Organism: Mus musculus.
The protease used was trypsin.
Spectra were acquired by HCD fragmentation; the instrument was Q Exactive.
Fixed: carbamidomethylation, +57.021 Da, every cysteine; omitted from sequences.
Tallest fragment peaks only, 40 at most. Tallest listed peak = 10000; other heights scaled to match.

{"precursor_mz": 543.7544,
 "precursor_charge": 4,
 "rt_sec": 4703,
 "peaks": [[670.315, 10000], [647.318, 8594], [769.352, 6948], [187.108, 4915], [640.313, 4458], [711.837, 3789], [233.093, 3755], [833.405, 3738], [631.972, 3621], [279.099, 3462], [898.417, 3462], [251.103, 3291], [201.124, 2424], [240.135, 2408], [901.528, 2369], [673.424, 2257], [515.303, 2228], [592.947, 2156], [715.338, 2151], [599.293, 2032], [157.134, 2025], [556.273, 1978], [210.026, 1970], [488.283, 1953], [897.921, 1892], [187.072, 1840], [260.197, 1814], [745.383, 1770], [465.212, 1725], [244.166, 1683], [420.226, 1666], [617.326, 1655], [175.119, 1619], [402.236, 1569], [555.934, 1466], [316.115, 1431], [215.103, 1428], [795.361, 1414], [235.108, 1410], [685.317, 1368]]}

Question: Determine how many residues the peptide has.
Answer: Peptide length = 18 residues.

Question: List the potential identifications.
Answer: YDVEKDEPVRDAN(+0.98)GYCIK
Confidence: strong, 90%

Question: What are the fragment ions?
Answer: 187.072 internal DA; 187.108 internal DV-CO; 215.103 internal DV; 251.103 a2; 260.197 y2; 279.099 b2; 420.226 y3; 555.934 y14³⁺; 556.273 y14³⁺ iso1; 631.972 y16³⁺; 640.313 y5; 647.318 y11²⁺; 670.315 y17³⁺; 711.837 y12²⁺; 769.352 y13²⁺; 795.361 b14²⁺; 833.405 y14²⁺; 897.921 y15²⁺; 898.417 y15²⁺ iso1

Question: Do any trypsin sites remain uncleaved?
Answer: 2; cleavage was missed after K5 and R10.